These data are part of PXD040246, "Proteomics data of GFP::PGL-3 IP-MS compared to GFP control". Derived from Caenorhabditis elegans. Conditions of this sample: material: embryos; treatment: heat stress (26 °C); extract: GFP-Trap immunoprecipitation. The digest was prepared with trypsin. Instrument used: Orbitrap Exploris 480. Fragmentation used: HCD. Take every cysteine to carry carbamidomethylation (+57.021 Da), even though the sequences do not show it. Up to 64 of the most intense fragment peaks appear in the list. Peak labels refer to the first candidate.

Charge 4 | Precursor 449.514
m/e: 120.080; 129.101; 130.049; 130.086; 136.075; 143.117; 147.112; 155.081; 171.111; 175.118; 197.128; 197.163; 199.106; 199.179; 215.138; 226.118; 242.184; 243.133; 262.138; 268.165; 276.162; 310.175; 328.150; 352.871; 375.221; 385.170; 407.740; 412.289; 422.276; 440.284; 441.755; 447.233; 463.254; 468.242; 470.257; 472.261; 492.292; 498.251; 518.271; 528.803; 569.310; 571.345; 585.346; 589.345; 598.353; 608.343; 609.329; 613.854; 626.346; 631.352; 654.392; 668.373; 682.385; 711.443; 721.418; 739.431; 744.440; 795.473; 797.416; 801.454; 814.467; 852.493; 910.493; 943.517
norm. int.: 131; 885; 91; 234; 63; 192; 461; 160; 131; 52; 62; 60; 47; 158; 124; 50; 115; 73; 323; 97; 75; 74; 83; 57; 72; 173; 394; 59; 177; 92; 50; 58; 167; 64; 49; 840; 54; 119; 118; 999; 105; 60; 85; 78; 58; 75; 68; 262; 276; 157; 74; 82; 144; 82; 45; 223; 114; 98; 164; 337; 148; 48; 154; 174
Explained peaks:
147.112,y1
262.138,y2
375.221,y3
571.345,y5
814.467,y7
407.740,y7++
943.517,y8
472.261,y8++
528.803,y9++
352.871,y9+++
585.346,y10++
613.854,y11++
242.184,b2
440.284,b4
626.346,b6
739.431,b7
129.101,y1-H2O
130.086,y1-NH3
463.254,y8-H2O++
422.276,b4-H2O
276.162,b5-H2O++
721.418,b7-H2O
412.289,a4
598.353,a6
143.117,internal GL-CO
171.111,internal GL
197.128,internal PV
199.106,internal PT
215.138,internal IE-CO
243.133,internal IE
328.150,internal PTE
385.170,internal PTEG
498.251,internal PTEGL
Putative IDs:
- KIPTEGLIESRPVIDK, 99%
Elemental formula: C80H139N21O25
Matched intensity: 70%
Cleavages seen: 11 of 15
Source protein: Proteasome component Ecm29 N-terminal domain-containing protein (ecps-1, Q18983)
Residues: 279-294
Taxon: Caenorhabditis elegans